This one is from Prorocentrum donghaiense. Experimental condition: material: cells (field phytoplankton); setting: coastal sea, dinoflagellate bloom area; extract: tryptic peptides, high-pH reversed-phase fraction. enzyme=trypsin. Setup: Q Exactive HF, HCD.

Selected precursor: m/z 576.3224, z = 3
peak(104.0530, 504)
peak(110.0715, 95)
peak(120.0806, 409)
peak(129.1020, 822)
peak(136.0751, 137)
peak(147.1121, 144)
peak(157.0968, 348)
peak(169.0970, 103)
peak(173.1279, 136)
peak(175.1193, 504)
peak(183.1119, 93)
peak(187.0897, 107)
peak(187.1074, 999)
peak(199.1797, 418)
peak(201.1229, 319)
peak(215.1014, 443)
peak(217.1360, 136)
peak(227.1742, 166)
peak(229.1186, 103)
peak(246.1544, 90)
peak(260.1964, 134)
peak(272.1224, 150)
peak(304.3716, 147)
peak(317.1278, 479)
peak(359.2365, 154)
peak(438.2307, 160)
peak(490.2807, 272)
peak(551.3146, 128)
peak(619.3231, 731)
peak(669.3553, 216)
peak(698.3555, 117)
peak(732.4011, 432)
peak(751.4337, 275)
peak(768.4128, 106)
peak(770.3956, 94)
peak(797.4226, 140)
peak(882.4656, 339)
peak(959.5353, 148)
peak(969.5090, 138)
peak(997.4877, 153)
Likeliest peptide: IIDQQAVNLLEMLAR (0.99)
Monoisotopic mass: 1725.9447 Da
Cleavages seen: 10 of 14
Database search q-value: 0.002
From protein: Guanylate-binding protein N-terminal domain-containing protein (PCOR1329_LOCUS47672, A0ABN9UDM8)
Peaks accounted for: immonium M at 104.0530, y1 at 175.1193, a2 at 199.1797, b2 at 227.1742, y2 at 246.1544, y3 at 359.2365, y4 at 490.2807, y5 at 619.3231, b6 at 669.3553, y6 at 732.4011, b7 at 768.4128, b8 at 882.4656, y8 at 959.5353